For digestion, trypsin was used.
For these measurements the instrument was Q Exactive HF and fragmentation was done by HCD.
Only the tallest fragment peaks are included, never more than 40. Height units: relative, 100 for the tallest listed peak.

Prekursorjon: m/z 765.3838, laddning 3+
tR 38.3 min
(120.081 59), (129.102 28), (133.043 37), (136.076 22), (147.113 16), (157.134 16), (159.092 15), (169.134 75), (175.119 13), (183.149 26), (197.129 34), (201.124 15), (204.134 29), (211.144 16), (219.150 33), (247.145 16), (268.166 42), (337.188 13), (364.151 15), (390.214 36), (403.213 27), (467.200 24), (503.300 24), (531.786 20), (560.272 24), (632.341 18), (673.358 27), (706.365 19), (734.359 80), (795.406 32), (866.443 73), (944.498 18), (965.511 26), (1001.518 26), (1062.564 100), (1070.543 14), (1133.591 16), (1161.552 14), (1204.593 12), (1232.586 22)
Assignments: y1-H2O 129.102 | C(cam) immonium 133.043 | Y immonium 136.076 | y1 147.113 | W immonium 159.092 | int(PV-CO) 169.134 | int(LP-CO) 183.149 | int(PV) 197.129 | y2 204.134 | int(LP) 211.144 | int(PGL) 268.166 | int(AYE) 364.151 | y3 390.214 | b5 467.200 | y4 503.300 | y9^2 531.786 | int(PVAYE) 560.272 | y5 632.341 | int(PVAYEL) 673.358 | a8 706.365 | b8 734.359 | y6 795.406 | y7 866.443 | b10 944.498 | y8 965.511 | b11 1001.518 | y9 1062.564 | y10 1133.591 | b12 1161.552 | a13 1204.593 | b13 1232.586
Suggested sequence: ANSGHPGLPLGC[Carbamidomethyl]APVAYELWGK
Posterior probability: 0.99
Next best: none in contention
Modifications: carbamidomethylation on C12; Molecular formula: C104H156N28O29S; Calculated monoisotopic mass: 2293.1314 Da; Mass error: -0.8 ppm; Explained intensity: 82%; Backbone bonds with an ion: 14 of 21; Precursor neutral mass: 2293.130 Da; Order not fixed by the main ion series: A1-H5, P6-L8, P9-L10